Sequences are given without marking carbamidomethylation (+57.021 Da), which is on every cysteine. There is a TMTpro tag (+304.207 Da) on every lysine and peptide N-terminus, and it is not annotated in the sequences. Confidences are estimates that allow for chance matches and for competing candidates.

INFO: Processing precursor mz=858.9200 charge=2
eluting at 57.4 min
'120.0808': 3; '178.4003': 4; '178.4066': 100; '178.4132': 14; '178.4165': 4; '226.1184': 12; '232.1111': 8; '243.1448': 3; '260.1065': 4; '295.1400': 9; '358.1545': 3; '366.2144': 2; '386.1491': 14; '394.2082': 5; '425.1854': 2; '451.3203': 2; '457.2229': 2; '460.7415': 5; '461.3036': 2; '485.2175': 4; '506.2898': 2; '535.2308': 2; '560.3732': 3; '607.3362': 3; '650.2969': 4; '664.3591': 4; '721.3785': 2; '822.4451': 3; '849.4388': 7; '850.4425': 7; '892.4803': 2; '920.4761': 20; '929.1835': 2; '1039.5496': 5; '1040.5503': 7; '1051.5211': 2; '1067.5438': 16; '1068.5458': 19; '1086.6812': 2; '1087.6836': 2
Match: SNTGGQAFPQCVF - near certain
Modifications: only the fixed ones | Precursor error: -0.4 ppm | Explained intensity: 37% | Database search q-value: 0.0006 | Source protein: Elongation factor 2 (EEF2, P13639) | Protein positions: 802-814 | Taxon: Homo sapiens | Residues the ladder does not order: S1-N2, P9-Q10, C11-F13
Labelled peaks:
* 425.1854 = y3+
* 650.2969 = y5+
* 506.2898 = b2+
* 607.3362 = b3+
* 664.3591 = b4+
* 721.3785 = b5+
* 849.4388 = b6+
* 920.4761 = b7+
* 1067.5438 = b8+
* 535.2308 = y4-H2O+
* 892.4803 = a7+
* 1039.5496 = a8+
* 386.1491 = PQC internal
* 485.2175 = PQCV internal
* 120.0808 = Imm-F
* 850.4425 = b6+ 13C
* 1068.5458 = b8+ 13C

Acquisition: Species of origin: Homo sapiens. Experimental condition: strain: HCT116; material: cell lysate; extract: soluble fraction after 48-58 °C heat gradient; multiplexed treatments: water control, O-acetyl-ADP-ribose, ADP-ribose, nicotinamide, NAD, AMP (1 mM each). Peptides were generated by digestion with trypsin. Fragmentation by HCD; spectra measured on Orbitrap Fusion Lumos.